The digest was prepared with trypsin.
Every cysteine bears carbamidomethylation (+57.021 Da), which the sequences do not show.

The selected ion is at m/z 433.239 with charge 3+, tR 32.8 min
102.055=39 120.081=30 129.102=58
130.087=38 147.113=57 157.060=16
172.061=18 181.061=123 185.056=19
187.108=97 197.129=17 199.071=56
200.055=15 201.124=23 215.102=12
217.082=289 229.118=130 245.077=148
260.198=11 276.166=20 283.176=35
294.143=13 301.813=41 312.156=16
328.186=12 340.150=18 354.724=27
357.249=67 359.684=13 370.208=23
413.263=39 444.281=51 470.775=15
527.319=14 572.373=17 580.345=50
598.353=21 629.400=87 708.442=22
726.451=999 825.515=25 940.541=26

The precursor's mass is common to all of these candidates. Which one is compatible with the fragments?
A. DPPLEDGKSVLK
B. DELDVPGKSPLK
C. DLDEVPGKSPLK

Select B (DELDVPGKSPLK). Per candidate, the matched b and y ions number 2 for A, 13 for B and 10 for C.

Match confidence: 0.99
Ion assignments: {"imm(E)": 102.055, "y_1-H2O": 129.102, "y_1-NH3": 130.087, "y_1": 147.113, "int(DV-CO)": 187.108, "int(VP)": 197.129, "int(LD-CO)": 201.124, "int(DV)": 215.102, "a_2": 217.082, "int(LD)": 229.118, "b_2": 245.077, "y_2": 260.198, "int(PGK)": 283.176, "int(DVP)": 312.156, "int(LDV)": 328.186, "b_3-H2O": 340.150, "y_7-H2O++": 354.724, "y_3": 357.249, "int(PGKS)": 370.208, "y_8++": 413.263, "y_4": 444.281, "y_9++": 470.775, "y_10++": 527.319, "y_5": 572.373, "int(PGKSPL)": 580.345, "y_6": 629.400, "y_7-H2O": 708.442, "y_7": 726.451, "y_8": 825.515, "y_9": 940.541}